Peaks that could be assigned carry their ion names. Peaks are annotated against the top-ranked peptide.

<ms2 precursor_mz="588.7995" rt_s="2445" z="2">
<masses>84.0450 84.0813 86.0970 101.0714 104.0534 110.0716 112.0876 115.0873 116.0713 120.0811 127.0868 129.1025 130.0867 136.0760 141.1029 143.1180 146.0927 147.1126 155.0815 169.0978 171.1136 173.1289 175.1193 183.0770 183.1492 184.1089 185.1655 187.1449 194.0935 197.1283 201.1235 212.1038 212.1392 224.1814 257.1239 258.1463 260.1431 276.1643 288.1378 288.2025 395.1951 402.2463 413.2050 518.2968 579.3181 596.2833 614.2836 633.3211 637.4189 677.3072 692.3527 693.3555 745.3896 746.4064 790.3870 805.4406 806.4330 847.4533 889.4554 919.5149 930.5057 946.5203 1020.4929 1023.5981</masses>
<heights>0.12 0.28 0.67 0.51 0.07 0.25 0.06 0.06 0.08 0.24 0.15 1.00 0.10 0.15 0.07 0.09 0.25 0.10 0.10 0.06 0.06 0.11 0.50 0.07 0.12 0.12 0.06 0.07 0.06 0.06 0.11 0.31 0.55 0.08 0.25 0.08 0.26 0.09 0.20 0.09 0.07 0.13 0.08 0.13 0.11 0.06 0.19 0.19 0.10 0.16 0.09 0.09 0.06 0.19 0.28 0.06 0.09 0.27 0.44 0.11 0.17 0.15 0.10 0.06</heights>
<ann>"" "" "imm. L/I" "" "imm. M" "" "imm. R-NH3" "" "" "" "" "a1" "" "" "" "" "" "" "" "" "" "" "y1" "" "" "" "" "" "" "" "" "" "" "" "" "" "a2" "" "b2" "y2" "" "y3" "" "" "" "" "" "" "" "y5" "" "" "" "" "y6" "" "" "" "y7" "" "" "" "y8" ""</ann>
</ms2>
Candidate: [+57.0215]-VMVIC[+57.0215]DNLR - 0.80; something else - 0.20
Observed mass: 1175.584 Da

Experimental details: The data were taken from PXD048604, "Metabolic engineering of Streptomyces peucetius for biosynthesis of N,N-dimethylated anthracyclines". The sample was sourced from Streptomyces peucetius subsp. caesius. Protease used: trypsin. For these measurements the instrument was Q Exactive HF and fragmentation was done by HCD.